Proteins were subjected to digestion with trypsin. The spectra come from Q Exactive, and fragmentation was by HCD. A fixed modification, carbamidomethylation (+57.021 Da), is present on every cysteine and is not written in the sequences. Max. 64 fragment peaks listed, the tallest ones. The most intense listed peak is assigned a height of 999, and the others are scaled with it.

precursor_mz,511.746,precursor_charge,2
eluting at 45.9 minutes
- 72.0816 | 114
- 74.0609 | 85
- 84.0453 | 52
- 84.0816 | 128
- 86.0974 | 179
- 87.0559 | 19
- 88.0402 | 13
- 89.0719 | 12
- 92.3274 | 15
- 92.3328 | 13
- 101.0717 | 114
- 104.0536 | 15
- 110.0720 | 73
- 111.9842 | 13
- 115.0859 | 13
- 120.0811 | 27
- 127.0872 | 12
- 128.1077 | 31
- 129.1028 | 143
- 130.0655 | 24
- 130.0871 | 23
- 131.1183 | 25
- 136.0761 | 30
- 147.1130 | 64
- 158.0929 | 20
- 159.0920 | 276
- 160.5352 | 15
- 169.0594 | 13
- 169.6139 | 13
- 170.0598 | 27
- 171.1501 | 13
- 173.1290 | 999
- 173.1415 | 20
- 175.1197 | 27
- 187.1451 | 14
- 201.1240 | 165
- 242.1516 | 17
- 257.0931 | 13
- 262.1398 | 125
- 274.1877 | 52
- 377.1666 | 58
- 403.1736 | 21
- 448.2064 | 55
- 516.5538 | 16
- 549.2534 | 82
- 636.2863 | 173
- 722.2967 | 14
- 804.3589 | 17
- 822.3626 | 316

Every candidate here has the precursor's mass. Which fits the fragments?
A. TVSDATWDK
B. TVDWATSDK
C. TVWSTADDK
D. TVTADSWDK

C - TVWSTADDK. A count of matched b and y ions gives 4 for A, 4 for B, 8 for C and 4 for D.

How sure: 0.99
Peak annotations:
* 72.0816 = imm V
* 74.0609 = a1
* 84.0816 = imm K-NH3
* 88.0402 = imm D
* 129.1028 = y1-H2O
* 130.0871 = y1-NH3
* 147.1130 = y1
* 159.0920 = imm W
* 173.1290 = a2
* 201.1240 = b2
* 262.1398 = y2
* 377.1666 = y3
* 403.1736 = y7-NH3++
* 448.2064 = y4
* 549.2534 = y5
* 636.2863 = y6
* 804.3589 = y7-H2O
* 822.3626 = y7